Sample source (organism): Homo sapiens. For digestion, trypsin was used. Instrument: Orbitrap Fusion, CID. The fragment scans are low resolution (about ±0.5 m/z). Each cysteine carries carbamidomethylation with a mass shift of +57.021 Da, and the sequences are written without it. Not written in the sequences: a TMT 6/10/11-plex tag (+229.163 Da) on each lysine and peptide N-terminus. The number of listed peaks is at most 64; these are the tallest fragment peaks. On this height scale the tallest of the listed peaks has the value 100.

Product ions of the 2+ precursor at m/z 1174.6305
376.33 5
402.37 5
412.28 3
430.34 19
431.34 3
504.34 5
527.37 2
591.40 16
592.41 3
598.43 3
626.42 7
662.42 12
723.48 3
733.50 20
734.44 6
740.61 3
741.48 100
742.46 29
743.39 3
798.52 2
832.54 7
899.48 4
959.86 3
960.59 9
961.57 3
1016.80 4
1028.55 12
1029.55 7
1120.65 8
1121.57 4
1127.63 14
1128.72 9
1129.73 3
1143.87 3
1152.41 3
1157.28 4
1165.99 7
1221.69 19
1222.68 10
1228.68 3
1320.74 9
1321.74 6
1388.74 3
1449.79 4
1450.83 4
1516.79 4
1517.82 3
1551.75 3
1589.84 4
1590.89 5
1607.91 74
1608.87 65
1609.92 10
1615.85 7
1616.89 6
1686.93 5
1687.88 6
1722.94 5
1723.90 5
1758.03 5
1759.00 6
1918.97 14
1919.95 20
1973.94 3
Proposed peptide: SLPVDGTEVTCQVAASQK
Reliability: 0.99
Elemental formula: C94[13C]8H172N24[15N]2O34S
Monoisotopic mass: 2347.2459 Da
Bond coverage: 17 of 17
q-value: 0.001
Protein match: Integrin alpha-2 (ITGA2, P17301)
Protein positions: 855-872
Taxon: Homo sapiens
Neutral mass: 2347.246 Da
Termini: one end was not made by the enzyme
Stretches of unproven order: none
Identified fragments:
| m/z | ion |
|---|---|
| 376.33 | y1 |
| 402.37 | a2 |
| 412.28 | b2-H2O |
| 430.34 | b2 |
| 431.34 | b2 M+1 |
| 504.34 | y2 |
| 527.37 | b3 |
| 591.40 | y3 |
| 592.41 | y3 M+1 |
| 598.43 | a4 |
| 626.42 | b4 |
| 662.42 | y4 |
| 723.48 | b5-H2O |
| 733.50 | y5 |
| 734.44 | y5 M+1 |
| 741.48 | b5 |
| 742.46 | b5 M+1 |
| 798.52 | b6 |
| 832.54 | y6 |
| 899.48 | b7 |
| 960.59 | y7 |
| 961.57 | y7 M+1 |
| 1016.80 | y17++ |
| 1028.55 | b8 |
| 1029.55 | b8 M+1 |
| 1120.65 | y8 |
| 1121.57 | y8 M+1 |
| 1127.63 | b9 |
| 1128.72 | b9 M+1 |
| 1221.69 | y9 |
| 1222.68 | y9 M+1 |
| 1228.68 | b10 |
| 1320.74 | y10 |
| 1321.74 | y10 M+1 |
| 1388.74 | b11 |
| 1449.79 | y11 |
| 1450.83 | y11 M+1 |
| 1516.79 | b12 |
| 1517.82 | b12 M+1 |
| 1589.84 | y13-H2O |
| 1590.89 | y13-NH3 |
| 1607.91 | y13 |
| 1608.87 | y13 M+1 |
| 1615.85 | b13 |
| 1616.89 | b13 M+1 |
| 1686.93 | b14 |
| 1687.88 | b14 M+1 |
| 1722.94 | y14 |
| 1723.90 | y14 M+1 |
| 1758.03 | b15 |
| 1759.00 | b15 M+1 |
| 1918.97 | y16 |
| 1919.95 | y16 M+1 |